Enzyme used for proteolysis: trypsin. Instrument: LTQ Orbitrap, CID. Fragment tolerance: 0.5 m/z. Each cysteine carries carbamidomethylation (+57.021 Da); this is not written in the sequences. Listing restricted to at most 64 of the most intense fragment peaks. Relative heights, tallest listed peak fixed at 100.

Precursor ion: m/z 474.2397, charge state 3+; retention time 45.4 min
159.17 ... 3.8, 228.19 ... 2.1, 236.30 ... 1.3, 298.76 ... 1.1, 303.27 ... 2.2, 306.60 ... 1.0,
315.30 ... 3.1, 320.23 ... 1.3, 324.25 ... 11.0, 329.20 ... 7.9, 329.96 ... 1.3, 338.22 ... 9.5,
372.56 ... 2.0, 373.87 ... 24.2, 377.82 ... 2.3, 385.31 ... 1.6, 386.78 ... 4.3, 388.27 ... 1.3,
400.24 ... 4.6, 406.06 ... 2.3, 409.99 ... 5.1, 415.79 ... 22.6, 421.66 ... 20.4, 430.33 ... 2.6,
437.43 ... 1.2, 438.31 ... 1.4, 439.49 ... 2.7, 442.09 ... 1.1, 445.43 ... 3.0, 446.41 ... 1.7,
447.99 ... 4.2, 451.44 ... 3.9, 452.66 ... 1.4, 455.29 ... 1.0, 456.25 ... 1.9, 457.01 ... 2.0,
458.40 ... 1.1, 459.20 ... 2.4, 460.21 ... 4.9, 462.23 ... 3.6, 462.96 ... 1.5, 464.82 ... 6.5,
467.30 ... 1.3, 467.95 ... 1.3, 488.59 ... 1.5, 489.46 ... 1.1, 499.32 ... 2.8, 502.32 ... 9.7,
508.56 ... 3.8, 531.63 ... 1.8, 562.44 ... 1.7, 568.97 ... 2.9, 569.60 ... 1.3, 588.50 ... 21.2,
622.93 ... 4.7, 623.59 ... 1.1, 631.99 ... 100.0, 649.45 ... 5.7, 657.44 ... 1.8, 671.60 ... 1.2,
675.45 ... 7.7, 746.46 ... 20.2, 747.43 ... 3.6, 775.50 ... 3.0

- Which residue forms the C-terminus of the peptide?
  That is lysine (K).

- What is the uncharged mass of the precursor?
  1419.697 Da, from (m/z − 1.00728) × 3.

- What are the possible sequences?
  SASCRIPFGSNPK [99%]

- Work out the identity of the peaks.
  502.32	y5
649.45	y6
746.46	y7
373.87	y7 2+
430.33	y8 2+
508.56	y9 2+
588.50	y10 2+
631.99	y11 2+
159.17	b2
675.45	b6
338.22	b6 2+
460.21	b8 2+
415.79	y11-H2O 3+
228.19	b3-H2O
421.66	y11 3+ or y8-H2O 2+
747.43	y7 isotope

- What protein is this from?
  Glutamine synthetase (glnA, P09826, Rhizobium leguminosarum), residues 341 to 353.

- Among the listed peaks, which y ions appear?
  y5, y6, y7, y8, y9, y10 and y11.

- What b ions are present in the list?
  b2, b6 and b8.